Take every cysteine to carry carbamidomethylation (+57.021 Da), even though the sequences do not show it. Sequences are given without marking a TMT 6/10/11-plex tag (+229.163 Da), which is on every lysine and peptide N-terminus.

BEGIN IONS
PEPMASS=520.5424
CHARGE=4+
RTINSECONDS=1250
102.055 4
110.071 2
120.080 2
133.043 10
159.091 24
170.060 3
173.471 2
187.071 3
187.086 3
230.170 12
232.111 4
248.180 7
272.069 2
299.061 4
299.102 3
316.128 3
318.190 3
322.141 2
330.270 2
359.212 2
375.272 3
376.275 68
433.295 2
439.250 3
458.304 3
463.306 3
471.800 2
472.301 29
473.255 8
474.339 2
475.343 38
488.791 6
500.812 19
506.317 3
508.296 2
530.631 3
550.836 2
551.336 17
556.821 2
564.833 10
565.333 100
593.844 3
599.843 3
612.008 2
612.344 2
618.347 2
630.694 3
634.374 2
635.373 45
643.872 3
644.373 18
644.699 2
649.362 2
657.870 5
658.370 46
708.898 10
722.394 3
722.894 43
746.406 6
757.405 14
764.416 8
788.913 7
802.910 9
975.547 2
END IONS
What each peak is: y1 +K (376.275) | y2 +V (475.343) | y3 +C (635.373) | y3 2+ (318.190) | y4 +E (764.416) | b1 +E (359.212) | b2 +N (473.255) | b4 2+ +LK (472.301) | b5 2+ +G (500.812) | b6 2+ +E (565.333) | b7 2+ +W (658.370) | b8 2+ +E (722.894) | b9 2+ +C (802.910) | y3-NH3 (618.347) | y4-H2O (746.406) | b6-NH3 2+ (556.821) | b7-H2O 2+ (649.362) | int(GE) (187.071) | int(EW) (316.128) | imm. E (102.055) | imm. C(cam) (133.043) | imm. W (159.091) | tag ion (230.170)
Plausible peptides:
  ENLKGEWECVK: high, 99%
Formula: C84[13C]12H154N19[15N]3O26S; Calculated mass: 2078.1439 Da; Error: -1.6 ppm; Matched intensity: 73%; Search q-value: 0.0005; From protein: Protein transport protein SEC13 (SEC13, G0SA60); Residues: 294-304

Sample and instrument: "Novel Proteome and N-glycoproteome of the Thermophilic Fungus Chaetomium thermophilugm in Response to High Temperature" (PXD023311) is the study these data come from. Material from Thermochaetoides thermophila was analysed. Sample details: strain: CGMCC 3.17990; material: mycelium; medium: CCM medium; time: 3 days growth; temperature: 30, 50 and 55 °C mixed in one TMT set; fraction: 18. Cleaved with trypsin. Acquired on Q Exactive Plus with HCD.